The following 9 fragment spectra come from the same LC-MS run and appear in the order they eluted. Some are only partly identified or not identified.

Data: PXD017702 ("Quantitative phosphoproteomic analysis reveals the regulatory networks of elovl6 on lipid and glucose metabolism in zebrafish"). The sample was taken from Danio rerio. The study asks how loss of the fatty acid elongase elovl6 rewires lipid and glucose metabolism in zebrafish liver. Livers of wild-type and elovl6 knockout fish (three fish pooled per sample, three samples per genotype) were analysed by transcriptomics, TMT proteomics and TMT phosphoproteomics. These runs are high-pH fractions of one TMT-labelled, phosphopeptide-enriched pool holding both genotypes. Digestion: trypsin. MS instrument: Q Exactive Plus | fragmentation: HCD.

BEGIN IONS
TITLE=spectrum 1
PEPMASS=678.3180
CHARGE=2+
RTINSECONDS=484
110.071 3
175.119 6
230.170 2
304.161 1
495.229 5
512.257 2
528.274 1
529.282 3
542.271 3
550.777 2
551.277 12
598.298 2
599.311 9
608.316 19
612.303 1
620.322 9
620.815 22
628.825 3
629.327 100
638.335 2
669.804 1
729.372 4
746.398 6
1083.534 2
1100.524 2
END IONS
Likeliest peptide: (+229.16)-GGAGAGES(+79.97)RER
Est. probability: 90%
Chemical formula: C47[13C]4H88N18[15N]O22P | Bond coverage: 3 of 10 | Taxon: Danio rerio
Peak assignments:
175.12: y1
230.17: tag ion
304.16: y2
529.28: y4-H3PO4
542.27: b10-H3PO4(2+)
629.33: p-H3PO4(2+)
669.80: p-NH3(2+)
729.37: b7
1083.53: b10-H3PO4

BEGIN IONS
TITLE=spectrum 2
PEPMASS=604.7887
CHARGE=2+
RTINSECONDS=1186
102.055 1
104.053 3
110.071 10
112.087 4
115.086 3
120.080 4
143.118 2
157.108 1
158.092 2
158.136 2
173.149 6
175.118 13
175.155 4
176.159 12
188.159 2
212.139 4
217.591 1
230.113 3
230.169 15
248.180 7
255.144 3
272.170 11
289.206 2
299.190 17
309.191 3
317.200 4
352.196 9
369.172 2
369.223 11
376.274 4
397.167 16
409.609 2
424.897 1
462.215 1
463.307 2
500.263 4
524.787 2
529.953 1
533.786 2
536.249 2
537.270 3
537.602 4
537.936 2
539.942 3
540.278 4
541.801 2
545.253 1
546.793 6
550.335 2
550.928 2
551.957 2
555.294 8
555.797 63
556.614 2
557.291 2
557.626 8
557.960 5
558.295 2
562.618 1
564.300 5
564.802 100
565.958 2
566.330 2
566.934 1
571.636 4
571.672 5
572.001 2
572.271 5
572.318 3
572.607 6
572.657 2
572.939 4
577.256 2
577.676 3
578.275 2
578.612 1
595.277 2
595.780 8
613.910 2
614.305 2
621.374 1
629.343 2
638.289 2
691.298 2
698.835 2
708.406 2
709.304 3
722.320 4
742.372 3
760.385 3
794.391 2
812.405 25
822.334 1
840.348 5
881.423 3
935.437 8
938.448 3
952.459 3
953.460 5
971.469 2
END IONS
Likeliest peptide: (+229.16)-S(+79.97)PTNMPPR
Est. probability: 99%
Chemical formula: C45[13C]4H83N13[15N]O17PS | Bond coverage: 6 of 7 | Taxon: Danio rerio
Peak assignments:
104.05: M immonium
112.09: R-NH3 immonium
157.11: y1-H2O
158.09: y1-NH3
175.12: y1
230.17: tag ion
255.14: y2-NH3
272.17: y2
352.20: y3-NH3
369.17: a1
369.22: y3
397.17: b1
500.26: y4
555.80: p-H3PO4(2+)
577.26: b3-H2O
595.78: p-H2O(2+)
614.31: y5
691.30: b4-H2O
709.30: b4
742.37: b5-H3PO4
794.39: y7-H2O
812.41: y7
822.33: b5-H2O
840.35: b5

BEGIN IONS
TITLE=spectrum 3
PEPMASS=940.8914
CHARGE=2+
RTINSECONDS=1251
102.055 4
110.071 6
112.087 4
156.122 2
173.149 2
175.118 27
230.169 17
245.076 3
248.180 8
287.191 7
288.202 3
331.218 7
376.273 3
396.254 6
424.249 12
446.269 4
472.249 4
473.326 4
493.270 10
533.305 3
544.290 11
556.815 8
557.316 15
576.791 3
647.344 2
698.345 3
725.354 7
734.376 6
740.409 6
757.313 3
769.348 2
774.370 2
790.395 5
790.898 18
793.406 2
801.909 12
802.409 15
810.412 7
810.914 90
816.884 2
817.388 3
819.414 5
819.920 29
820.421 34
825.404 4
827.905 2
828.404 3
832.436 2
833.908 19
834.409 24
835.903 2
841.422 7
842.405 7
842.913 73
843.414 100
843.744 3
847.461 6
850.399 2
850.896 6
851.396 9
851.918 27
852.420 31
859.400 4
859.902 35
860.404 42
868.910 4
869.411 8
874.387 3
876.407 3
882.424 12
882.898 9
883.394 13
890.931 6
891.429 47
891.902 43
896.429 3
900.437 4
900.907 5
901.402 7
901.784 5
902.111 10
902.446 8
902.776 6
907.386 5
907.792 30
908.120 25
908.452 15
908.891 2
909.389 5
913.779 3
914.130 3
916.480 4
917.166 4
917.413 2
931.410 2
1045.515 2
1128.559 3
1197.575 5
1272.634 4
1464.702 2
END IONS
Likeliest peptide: (+229.16)-GHS(+79.97)M(+15.99)ES(+79.97)LSNSSALR
Est. probability: 90%
Chemical formula: C66[13C]4H120N21[15N]O32P2S | Bond coverage: 9 of 13 | Taxon: Danio rerio
Peak assignments:
102.06: E immonium
110.07: H immonium
112.09: R-NH3 immonium
175.12: y1
230.17: tag ion
287.19: b1
288.20: y2
396.25: a2
424.25: b2
446.27: y4
493.27: b3-H3PO4
533.31: y5
647.34: y6
734.38: y7
769.35: b5-H3PO4
847.46: y8
891.90: p-H3PO4(2+)
908.89: p-CH4SO(2+)
916.48: y9-H3PO4
1045.52: y10-H3PO4

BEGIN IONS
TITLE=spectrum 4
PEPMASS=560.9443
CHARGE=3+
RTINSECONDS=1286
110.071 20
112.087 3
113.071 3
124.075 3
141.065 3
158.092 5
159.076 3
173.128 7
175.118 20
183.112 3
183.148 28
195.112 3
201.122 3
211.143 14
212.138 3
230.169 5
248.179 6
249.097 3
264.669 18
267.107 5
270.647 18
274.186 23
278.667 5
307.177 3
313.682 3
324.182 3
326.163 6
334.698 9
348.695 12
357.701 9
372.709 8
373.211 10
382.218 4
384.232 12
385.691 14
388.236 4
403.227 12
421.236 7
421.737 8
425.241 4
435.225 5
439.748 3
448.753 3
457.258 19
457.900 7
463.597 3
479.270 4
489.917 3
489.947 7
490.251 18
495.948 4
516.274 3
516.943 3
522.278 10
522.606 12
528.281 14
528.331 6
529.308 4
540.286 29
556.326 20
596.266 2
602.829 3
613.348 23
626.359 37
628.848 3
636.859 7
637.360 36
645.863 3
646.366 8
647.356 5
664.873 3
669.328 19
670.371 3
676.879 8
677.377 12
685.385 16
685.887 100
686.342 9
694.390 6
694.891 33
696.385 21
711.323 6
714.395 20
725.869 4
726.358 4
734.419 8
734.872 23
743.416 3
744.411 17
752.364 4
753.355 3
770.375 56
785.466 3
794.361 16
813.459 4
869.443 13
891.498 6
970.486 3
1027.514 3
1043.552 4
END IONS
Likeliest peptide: (+229.16)-TGS(+79.97)VGTVTEHEVR
Est. probability: 80%
Alternative assignments: (+229.16)-T(+79.97)GSVGTVTEHEVR 15%
Too few site-determining ions to place the modification firmly.
Taxon: Danio rerio
Peak assignments (first sequence):
110.07: H immonium
112.09: R-NH3 immonium
158.09: y1-NH3
175.12: y1
230.17: tag ion
270.65: y4(2+)
274.19: y2
326.16: y5-H2O(2+)
385.69: y6(2+)
388.24: b2
403.23: y3
435.23: y7(2+)
457.26: b3-H3PO4
522.28: y4-H2O
528.28: p-H3PO4(3+)
540.29: y4
556.33: b4-H3PO4
613.35: b5-H3PO4
669.33: y5
711.32: b5
714.40: b6-H3PO4
752.36: y6-H2O
753.36: y6-NH3
770.38: y6
794.36: b6-H2O
813.46: b7-H3PO4
869.44: y7
970.49: y8
1027.51: y9
1043.55: b9-H3PO4

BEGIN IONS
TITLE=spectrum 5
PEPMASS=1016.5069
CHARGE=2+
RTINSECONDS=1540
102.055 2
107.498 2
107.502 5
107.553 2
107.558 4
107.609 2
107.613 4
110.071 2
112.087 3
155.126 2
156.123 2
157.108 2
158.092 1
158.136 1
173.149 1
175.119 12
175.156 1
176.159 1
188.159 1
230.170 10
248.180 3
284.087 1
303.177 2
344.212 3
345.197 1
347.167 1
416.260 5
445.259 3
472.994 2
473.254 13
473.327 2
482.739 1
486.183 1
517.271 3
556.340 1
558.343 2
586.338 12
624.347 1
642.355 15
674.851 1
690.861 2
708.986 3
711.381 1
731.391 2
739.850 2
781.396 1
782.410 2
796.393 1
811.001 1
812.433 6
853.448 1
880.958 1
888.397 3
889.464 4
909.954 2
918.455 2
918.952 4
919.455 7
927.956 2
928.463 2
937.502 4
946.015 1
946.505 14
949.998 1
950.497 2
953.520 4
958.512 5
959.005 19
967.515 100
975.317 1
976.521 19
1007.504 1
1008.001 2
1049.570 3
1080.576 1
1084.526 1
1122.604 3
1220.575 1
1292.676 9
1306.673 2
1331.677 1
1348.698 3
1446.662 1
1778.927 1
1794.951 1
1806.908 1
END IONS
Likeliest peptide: (+229.16)-NELPEPSRAS(+79.97)PELQR
Est. probability: 99%
Chemical formula: C80[13C]4H140N24[15N]O31P | Bond coverage: 8 of 14 | Taxon: Danio rerio
Peak assignments:
102.06: E immonium
112.09: R-NH3 immonium
157.11: y1-H2O
158.09: y1-NH3
175.12: y1
230.17: tag ion
303.18: y2
344.21: b1
416.26: y3
445.26: a2
473.25: b2
558.34: a3
586.34: b3
624.35: y5-H2O
642.36: y5
674.85: y12-H3PO4(2+)
711.38: y6-H3PO4
731.39: y13-H3PO4(2+)
782.41: y7-H3PO4
812.43: b5
967.52: p-H3PO4(2+)
1007.50: p-H2O(2+)
1008.00: p-H2O(2+) 13C
1122.60: y10-H3PO4
1220.58: y10
1292.68: b10-H3PO4
1348.70: y12-H3PO4
1446.66: y12

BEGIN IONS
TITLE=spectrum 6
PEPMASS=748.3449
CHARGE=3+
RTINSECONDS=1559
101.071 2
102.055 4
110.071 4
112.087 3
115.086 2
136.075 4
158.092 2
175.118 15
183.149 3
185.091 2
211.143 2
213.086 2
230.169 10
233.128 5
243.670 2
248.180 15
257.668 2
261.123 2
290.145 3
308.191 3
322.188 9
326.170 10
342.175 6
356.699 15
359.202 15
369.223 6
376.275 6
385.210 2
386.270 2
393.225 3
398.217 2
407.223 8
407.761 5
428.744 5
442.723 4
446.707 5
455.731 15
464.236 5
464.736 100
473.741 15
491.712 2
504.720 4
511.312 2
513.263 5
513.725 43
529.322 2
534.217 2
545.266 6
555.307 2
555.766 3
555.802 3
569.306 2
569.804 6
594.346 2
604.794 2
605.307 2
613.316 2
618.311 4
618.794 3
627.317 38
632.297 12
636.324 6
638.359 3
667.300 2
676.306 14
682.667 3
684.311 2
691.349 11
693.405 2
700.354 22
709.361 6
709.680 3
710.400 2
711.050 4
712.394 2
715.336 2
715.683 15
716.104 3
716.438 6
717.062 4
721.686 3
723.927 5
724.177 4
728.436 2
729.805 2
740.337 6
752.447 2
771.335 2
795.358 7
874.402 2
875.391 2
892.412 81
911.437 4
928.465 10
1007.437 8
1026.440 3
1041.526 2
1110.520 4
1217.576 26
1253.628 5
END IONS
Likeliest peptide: (+229.16)-RQES(+79.97)TDPLDPYSGEPSR
Est. probability: 95%
Chemical formula: C88[13C]4H145N25[15N]O37P | Bond coverage: 11 of 16 | Taxon: Danio rerio
Peak assignments:
101.07: Q immonium
102.06: E immonium
112.09: R-NH3 immonium
136.08: Y immonium
158.09: y1-NH3
175.12: y1
183.15: internal PL-CO
185.09: internal PS
211.14: internal PL
213.09: internal DP
230.17: tag ion
233.13: internal PY-CO
257.67: b2(2+)
261.12: internal PY
322.19: b3(2+)
326.17: internal DPL
342.18: y3-NH3
356.70: b4-H3PO4(2+)
359.20: y3
386.27: b1
407.22: b5-H3PO4(2+)
446.71: y8(2+)
464.74: b6-H3PO4(2+)
504.72: b6-H2O(2+)
513.26: b7-H3PO4(2+)
513.73: b6(2+)
534.22: y14(3+)
545.27: y5
569.80: b8-H3PO4(2+)
618.79: b8(2+)
627.32: b9-H3PO4(2+)
632.30: y6
667.30: b9-H2O(2+)
676.31: b9(2+)
712.39: b4-H3PO4
715.68: p-H3PO4(3+)
795.36: y7
874.40: y8-H2O
875.39: y8-NH3
892.41: y8
928.47: b6-H3PO4
1007.44: y9
1026.44: b6
1217.58: y11
1253.63: b9-H3PO4

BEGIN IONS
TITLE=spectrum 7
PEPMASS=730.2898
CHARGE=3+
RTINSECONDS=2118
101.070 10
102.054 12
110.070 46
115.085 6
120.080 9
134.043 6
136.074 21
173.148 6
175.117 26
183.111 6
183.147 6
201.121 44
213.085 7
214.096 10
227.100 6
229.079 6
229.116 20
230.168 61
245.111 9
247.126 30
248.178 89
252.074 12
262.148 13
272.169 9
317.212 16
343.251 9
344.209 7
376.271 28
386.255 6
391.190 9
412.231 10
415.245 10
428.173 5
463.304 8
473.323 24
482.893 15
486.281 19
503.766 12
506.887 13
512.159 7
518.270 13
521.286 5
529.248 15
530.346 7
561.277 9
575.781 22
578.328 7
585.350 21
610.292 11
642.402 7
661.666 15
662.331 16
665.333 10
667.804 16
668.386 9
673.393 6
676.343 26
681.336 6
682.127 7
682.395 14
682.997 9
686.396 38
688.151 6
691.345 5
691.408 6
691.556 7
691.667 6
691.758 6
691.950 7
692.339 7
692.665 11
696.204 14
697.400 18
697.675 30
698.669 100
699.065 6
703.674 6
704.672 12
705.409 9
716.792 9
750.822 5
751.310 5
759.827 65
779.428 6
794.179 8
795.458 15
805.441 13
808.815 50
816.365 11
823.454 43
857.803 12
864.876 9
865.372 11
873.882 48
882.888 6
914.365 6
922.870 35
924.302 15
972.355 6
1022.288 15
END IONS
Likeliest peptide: (+229.16)-NAAVTHPDDS(+79.97)DS(+79.97)DLDID
Est. probability: 99%
Chemical formula: C80[13C]4H132N21[15N]O42P2 | Bond coverage: 12 of 16 | Taxon: Danio rerio
Peak assignments:
110.07: H immonium
134.04: y1
229.12: y2-H2O
230.17: tag ion
247.13: y2
344.21: b1
412.23: b6(2+)
415.25: b2
486.28: b3
518.27: b8(2+)
575.78: b9(2+)
585.35: b4
610.29: b10-H3PO4(2+)
667.80: b11-H3PO4(2+)
668.39: b5-H2O
686.40: b5
716.79: b11(2+)
751.31: b12-H3PO4(2+)
795.46: a6
805.44: b6-H2O
808.82: b13-H3PO4(2+)
823.45: b6
857.80: b13(2+)
922.87: b15-H3PO4(2+)

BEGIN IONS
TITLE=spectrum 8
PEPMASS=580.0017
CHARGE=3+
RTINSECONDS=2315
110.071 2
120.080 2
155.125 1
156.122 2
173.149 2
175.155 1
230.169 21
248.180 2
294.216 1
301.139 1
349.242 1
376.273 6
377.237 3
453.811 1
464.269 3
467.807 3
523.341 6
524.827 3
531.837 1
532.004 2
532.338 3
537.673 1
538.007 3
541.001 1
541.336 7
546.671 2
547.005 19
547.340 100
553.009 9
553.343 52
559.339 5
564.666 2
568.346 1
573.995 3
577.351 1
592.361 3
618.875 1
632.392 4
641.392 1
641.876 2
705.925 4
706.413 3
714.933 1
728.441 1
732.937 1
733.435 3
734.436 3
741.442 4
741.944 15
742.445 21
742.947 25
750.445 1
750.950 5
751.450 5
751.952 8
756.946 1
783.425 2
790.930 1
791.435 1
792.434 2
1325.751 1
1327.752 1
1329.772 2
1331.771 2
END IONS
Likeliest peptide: (+229.16)-FSLK(+229.16)NS(+79.97)FK(+229.16)
Est. probability: 98%
Chemical formula: C70[13C]12H132N14[15N]3O21P | Bond coverage: 7 of 7
Peak assignments:
120.08: F immonium
230.17: tag ion
349.24: a1
376.27: y1
377.24: b1
464.27: b2
467.81: b4(2+)
523.34: y2
524.83: b5(2+)
532.34: y5-H3PO4(2+)
547.34: p-H3PO4(3+)
559.34: b3-H2O
574.00: p-H2O(3+)
577.35: b3
592.36: y3-H3PO4
632.39: y7-H3PO4(2+)

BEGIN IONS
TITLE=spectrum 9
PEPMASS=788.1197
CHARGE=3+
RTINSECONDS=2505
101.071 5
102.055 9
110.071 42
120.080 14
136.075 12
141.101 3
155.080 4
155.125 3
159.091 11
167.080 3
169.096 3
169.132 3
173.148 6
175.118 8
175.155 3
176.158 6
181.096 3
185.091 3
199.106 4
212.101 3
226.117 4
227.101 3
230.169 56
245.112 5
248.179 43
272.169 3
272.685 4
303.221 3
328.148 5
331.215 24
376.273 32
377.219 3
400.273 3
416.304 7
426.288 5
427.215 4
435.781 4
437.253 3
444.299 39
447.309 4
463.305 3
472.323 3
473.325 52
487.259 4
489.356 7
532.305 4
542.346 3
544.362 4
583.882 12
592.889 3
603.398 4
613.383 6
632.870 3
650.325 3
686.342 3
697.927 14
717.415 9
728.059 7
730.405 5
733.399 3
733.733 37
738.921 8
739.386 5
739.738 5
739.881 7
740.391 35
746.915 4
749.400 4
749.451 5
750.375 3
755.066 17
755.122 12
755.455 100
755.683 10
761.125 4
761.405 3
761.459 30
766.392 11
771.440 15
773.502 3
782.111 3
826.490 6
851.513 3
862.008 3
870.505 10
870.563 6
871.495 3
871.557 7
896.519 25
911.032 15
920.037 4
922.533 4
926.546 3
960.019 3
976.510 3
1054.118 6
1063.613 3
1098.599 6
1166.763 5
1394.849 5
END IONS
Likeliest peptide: (+229.16)-TIPTEVPMPVK(+229.16)AS(+79.97)PK(+229.16)
Est. probability: 99%
Chemical formula: C96[13C]12H184N20[15N]3O30PS | Bond coverage: 9 of 14 | Taxon: Danio rerio
Peak assignments:
102.06: E immonium
181.10: internal PT-H2O
199.11: internal PT
230.17: tag ion
303.22: a1
328.15: internal PTE
331.22: b1
376.27: y1
416.30: a2
426.29: b2-H2O
427.22: internal PTEV
444.30: b2
473.33: y2
542.35: y3-H3PO4
583.88: y7-H3PO4(2+)
613.38: y4-H3PO4
632.87: y7(2+)
697.93: y9-H3PO4(2+)
746.92: y9(2+)
755.46: p-H3PO4(3+)
771.44: b5
782.11: p-H2O(3+)
826.49: b11(2+)
862.01: b12(2+)
870.51: b6
896.52: b13-H3PO4(2+)
911.03: y13-H3PO4(2+)
960.02: y13(2+)
1098.60: b8
1166.76: y7-H3PO4
1394.85: y9-H3PO4